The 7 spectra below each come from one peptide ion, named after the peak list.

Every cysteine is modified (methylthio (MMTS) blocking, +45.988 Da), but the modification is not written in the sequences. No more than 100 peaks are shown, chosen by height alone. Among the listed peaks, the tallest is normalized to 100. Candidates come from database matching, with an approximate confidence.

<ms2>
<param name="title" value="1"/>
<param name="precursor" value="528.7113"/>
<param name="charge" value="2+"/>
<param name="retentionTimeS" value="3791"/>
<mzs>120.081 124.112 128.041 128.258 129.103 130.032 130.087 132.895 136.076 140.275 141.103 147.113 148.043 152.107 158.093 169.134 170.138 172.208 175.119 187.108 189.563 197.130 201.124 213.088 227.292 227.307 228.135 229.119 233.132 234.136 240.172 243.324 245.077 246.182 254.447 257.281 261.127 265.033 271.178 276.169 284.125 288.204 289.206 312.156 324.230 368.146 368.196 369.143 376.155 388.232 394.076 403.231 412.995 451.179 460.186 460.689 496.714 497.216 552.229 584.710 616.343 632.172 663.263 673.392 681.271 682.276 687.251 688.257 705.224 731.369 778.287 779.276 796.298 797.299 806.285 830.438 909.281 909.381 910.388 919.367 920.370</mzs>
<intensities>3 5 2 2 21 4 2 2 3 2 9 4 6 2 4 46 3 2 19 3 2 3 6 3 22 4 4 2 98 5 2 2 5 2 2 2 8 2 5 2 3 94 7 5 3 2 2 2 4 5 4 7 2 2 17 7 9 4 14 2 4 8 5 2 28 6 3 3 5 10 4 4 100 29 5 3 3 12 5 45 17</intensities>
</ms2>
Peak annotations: y1 (175.119); y2 (288.204); y3 (403.231); y4 (552.229); y5 (681.271); y6 (796.298); y7 (909.381); b2 (261.127); b3 (376.155); y1-NH3 (158.093); y2-NH3 (271.178); y5-H2O (663.263); y6-H2O (778.287); y6-NH3 (779.276); b2-CH4SO (197.130); b3-CH4SO (312.156); b6-CH4SO (705.224); a2 (233.132); parent-CH4SO++ (496.714); internal-ID-CO (201.124); internal-ID (229.119); internal-DE (245.077); internal-CD (265.033); internal-DEC (394.076); a2 isotope (234.136); y2 isotope (289.206); parent-CH4SO++ isotope (497.216); y5 isotope (682.276); y6 isotope (797.299); y7 isotope (910.388)
Candidate sequences:
#1 M[Oxidation]IDECDLR, probability 0.99

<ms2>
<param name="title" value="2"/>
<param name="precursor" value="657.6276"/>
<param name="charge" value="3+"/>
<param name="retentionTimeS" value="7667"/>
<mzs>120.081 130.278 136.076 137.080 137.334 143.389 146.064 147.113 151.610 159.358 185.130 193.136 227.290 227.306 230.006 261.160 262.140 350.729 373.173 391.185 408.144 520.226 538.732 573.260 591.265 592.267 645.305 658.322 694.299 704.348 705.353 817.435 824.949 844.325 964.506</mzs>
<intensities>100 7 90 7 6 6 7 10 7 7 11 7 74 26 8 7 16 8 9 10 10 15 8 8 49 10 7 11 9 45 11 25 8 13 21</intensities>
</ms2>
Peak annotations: y1 (147.113); y2 (262.140); y3 (391.185); y4 (520.226); y5 (591.265); y6 (704.348); y7 (817.435); y8 (964.506); b7 (844.325); y3-H2O (373.173); y5-H2O (573.260); internal-LA (185.130); internal-FI (261.160); internal-YED (408.144); immonium F (120.081); immonium Y (136.076); immonium Y isotope (137.080); y5 isotope (592.267); y6 isotope (705.353)
Candidate sequences:
#1 MSYEDFAYFILAEEDK, probability 0.99

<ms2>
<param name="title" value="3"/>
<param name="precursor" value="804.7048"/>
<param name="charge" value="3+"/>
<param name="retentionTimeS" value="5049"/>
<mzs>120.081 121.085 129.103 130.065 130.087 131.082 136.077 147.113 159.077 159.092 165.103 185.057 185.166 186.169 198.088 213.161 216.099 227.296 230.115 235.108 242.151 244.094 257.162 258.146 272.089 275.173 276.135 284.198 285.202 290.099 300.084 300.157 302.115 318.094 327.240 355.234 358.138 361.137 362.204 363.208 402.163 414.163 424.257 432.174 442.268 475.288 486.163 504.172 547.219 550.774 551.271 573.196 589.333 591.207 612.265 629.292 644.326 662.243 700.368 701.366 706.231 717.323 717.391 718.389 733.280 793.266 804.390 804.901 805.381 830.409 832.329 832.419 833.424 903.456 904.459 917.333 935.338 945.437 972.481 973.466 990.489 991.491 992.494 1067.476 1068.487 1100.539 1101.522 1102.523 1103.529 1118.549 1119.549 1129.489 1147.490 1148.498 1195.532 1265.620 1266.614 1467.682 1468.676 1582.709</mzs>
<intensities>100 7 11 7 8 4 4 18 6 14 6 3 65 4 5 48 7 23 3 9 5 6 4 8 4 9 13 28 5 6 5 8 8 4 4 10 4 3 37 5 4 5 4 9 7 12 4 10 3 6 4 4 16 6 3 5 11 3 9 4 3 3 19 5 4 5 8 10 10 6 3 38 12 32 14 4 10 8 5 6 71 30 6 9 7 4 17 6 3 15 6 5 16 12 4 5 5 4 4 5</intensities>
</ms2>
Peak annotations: y1 (147.113); y2 (275.173); y3 (362.204); y4 (475.288); y5 (589.333); y6 (717.391); y7 (832.419); y8 (903.456); y9 (990.489); y10 (1118.549); y11 (1265.620); y13 (1467.682); y14 (1582.709); b2 (213.161); b3 (284.198); b4 (355.234); b5 (442.268); b7 (644.326); b8 (830.409); b9 (945.437); b11 (1147.490); y1-H2O (129.103); y1-NH3 (130.087); y2-H2O (257.162); y2-NH3 (258.146); y6-NH3 (700.368); y9-H2O (972.481); y9-NH3 (973.466); y10-H2O (1100.539); y10-NH3 (1101.522); y10-H2O++ (550.774); b5-H2O (424.257); b11-H2O (1129.489); a2 (185.166); a4 (327.240); internal-AS-CO (131.082); internal-AS (159.077); internal-QS-H2O (198.088); internal-QS (216.099); internal-AAS (230.115); internal-VAA (242.151); internal-DQ (244.094); internal-SSD-H2O (272.089); internal-FQ (276.135); internal-SSD (290.099); internal-DSD-H2O (300.084); internal-DW (302.115); internal-DSD (318.094); internal-DQN (358.138); internal-ASSD (361.137); internal-QSAD (402.163); internal-SDWD (504.172); immonium F (120.081); immonium W (159.092); immonium F isotope (121.085); a2 isotope (186.169); b3 isotope (285.202); y3 isotope (363.208); y10-H2O++ isotope (551.271); y6-NH3 isotope (701.366); y6 isotope (718.389); y7 isotope (833.424); y8 isotope (904.459); y9 isotope (991.491); y9 2nd isotope (992.494); y10-NH3 isotope (1102.523); y10-NH3 2nd isotope (1103.529); y10 isotope (1119.549); b11 isotope (1148.498); y11 isotope (1266.614); y13 isotope (1468.676)
Candidate sequences:
#1 IVAASSDWDSDFQSADQNLSQK, probability 0.99

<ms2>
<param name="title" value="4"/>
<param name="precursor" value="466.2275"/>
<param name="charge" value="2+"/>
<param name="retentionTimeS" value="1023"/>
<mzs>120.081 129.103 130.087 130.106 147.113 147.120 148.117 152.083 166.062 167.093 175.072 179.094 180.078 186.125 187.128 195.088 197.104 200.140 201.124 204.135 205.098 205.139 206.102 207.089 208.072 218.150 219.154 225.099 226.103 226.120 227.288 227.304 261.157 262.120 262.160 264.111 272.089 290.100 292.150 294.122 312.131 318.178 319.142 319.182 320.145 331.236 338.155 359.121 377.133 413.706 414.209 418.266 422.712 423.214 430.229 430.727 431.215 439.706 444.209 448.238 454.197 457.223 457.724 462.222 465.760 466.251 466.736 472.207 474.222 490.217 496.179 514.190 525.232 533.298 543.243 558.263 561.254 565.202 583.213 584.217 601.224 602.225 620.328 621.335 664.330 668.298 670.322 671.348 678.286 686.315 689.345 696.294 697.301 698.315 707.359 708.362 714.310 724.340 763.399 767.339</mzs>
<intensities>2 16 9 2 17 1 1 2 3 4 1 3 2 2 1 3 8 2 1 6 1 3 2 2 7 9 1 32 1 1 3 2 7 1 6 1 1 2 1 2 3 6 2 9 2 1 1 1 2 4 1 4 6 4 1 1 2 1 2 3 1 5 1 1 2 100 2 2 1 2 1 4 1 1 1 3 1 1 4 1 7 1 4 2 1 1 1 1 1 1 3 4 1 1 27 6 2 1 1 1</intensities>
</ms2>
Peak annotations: y1 (147.113); y2 (218.150); y3 (331.236); y4 (418.266); y5 (533.298); y6 (620.328); y7 (707.359); y8++ (422.712); b2 (225.099); b3 (312.131); b5 (514.190); b6 (601.224); b7 (714.310); y1-H2O (129.103); y1-NH3 (130.087); y2-H2O (200.140); y2-NH3 (201.124); y7-H2O (689.345); y8-H2O++ (413.706); b2-H2O (207.089); b3-H2O (294.122); b5-H2O (496.179); b6-H2O (583.213); b7-H2O (696.294); b8-H2O (767.339); a2 (197.104); a7 (686.315); parent-H2O++ (457.223); internal-SS (175.072); internal-SSD-H2O (272.089); internal-SSD (290.100); internal-SSDS (377.133); y1-H2O isotope (130.106); y1 isotope (148.117); y2 isotope (219.154); b2 isotope (226.103); y8-H2O++ isotope (414.209); y8++ isotope (423.214); parent-H2O++ isotope (457.724); b6-H2O isotope (584.217); b6 isotope (602.225); y6 isotope (621.335); b7-H2O isotope (697.301); y7 isotope (708.362)
Candidate sequences:
#1 SHSSDSLAK, probability 0.99

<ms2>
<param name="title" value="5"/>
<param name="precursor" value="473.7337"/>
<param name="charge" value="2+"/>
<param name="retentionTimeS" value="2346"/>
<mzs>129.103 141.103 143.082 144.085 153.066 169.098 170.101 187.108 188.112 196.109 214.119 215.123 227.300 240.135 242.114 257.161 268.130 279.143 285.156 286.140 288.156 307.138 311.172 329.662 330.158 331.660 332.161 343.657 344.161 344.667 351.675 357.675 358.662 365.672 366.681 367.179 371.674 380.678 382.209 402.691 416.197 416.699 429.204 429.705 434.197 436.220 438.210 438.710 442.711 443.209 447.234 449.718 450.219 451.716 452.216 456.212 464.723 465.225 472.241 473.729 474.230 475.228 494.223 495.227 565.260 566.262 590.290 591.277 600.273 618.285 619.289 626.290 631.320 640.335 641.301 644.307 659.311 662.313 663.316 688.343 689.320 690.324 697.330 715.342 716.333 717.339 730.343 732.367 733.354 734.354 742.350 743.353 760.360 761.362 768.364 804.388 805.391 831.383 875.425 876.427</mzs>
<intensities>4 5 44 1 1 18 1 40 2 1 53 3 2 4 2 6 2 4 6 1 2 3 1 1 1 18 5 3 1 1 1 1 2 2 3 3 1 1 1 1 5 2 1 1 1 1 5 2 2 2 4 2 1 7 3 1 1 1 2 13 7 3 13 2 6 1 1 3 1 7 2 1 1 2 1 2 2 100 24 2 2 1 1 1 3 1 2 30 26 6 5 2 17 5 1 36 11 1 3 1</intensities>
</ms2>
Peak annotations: y6 (662.313); y6++ (331.660); y7 (733.354); y7++ (367.179); y8 (804.388); y9 (875.425); b2 (143.082); b3 (214.119); b4 (285.156); y1-H2O (129.103); y6-H2O (644.307); y7-H2O (715.342); y7-NH3++ (358.662); b3-H2O (196.109); a4 (257.161); b2 isotope (144.085); b3 isotope (215.123); y6++ isotope (332.161); y6 isotope (663.316); y7 isotope (734.354); y8 isotope (805.391); y9 isotope (876.427)
Candidate sequences:
#1 AAAATNNGEK, probability 0.90

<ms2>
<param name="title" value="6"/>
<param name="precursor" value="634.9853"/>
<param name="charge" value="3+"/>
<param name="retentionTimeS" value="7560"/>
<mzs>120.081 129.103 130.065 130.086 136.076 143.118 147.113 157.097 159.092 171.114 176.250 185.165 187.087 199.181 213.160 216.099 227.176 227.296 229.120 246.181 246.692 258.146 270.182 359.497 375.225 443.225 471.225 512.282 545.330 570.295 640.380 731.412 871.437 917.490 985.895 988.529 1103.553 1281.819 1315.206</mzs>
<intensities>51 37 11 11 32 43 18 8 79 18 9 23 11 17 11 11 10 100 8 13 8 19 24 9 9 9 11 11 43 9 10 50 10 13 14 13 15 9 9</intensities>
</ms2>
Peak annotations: y1 (147.113); y3 (375.225); y5 (545.330); y6 (731.412); y7 (917.490); y8 (988.529); y9 (1103.553); b6 (471.225); b7 (570.295); y1-H2O (129.103); y1-NH3 (130.086); y2-H2O (258.146); a6 (443.225); internal-GLV (270.182); immonium W (159.092)
Candidate sequences:
#1 GAGVEGVMVDAWWGLVEK, probability 0.99

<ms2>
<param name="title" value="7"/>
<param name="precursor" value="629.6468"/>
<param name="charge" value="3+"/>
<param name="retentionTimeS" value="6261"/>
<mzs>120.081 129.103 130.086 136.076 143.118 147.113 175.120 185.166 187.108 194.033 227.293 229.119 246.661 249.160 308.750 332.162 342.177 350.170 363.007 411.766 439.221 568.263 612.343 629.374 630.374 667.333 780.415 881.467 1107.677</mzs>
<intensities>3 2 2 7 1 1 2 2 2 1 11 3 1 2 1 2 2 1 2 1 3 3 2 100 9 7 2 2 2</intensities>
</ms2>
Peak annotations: y1 (147.113); y3 (439.221); y4 (568.263); y5 (667.333); y6 (780.415); y7 (881.467); b2 (187.108); b3 (350.170); y1-H2O (129.103); y1-NH3 (130.086); b3-H2O (332.162); internal-LD (229.119); immonium Y (136.076)
Candidate sequences:
#1 VSYLLDAEDTIVEYEK, probability 0.99

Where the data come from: Taxon: Arabidopsis thaliana. Sample conditions: strain: Col-0; material: seedlings, 7-day-old; extract: streptavidin pull-down of biotinylated proteins, on-bead trypsin digest. Peptides were produced with trypsin as the protease. Setup: Orbitrap Exploris 480, HCD.